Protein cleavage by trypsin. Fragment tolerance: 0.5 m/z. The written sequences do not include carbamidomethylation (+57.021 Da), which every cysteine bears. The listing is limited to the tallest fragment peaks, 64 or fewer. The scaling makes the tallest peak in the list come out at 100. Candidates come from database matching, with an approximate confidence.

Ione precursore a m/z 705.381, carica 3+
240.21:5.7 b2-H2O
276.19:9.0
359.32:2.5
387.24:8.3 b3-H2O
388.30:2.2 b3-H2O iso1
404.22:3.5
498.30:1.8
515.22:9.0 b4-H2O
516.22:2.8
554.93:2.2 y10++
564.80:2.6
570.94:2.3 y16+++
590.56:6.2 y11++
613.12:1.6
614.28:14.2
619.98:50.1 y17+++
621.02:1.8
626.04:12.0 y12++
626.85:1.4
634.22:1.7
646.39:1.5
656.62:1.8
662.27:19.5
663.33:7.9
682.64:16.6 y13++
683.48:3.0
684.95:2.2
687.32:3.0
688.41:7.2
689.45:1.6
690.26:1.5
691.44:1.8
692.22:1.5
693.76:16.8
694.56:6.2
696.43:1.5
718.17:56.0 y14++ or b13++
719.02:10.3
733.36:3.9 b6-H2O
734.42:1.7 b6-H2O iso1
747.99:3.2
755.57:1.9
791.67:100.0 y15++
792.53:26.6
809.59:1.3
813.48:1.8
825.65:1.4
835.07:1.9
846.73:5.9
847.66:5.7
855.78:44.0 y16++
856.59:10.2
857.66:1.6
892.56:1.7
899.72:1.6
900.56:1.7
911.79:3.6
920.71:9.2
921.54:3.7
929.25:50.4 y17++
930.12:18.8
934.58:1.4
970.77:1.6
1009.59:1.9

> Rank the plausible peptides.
{"EQFQFALAAVAEEVHAILK": "99%"}